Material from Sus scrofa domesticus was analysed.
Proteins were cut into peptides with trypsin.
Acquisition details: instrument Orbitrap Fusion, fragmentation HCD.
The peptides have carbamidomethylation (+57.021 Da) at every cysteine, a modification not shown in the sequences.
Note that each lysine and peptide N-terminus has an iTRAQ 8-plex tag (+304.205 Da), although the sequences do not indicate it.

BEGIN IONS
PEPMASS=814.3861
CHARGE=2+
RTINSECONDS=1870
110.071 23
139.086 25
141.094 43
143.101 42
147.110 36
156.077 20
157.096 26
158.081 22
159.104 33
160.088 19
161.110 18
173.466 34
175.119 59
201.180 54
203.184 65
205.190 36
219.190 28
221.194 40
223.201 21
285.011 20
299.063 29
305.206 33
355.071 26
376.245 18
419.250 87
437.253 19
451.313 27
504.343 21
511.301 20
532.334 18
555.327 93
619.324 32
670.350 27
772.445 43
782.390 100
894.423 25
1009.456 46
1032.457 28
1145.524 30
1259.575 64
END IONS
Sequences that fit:
1) NLCSDDTPM[Oxidation]VR, 99%
Mods: oxidation on M9 | Elemental formula: C58[13C]7H110N19[15N]O24S2 | Calculated mass: 1626.7648 Da | Precursor error: -4.4 ppm | Intensity explained: 37% | Backbone bonds with an ion: 5 of 10 | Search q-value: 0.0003 | Stretches of unproven order: C3-D5, T7-V10
Matched peaks:
  175.119 y1
  419.250 b1
  504.343 a2
  532.334 b2
  555.327 y5-64
  619.324 y5
  670.350 y6-64
  782.390 precursor-64(2+)
  894.423 b5
  1009.456 b6
  1145.524 y10-64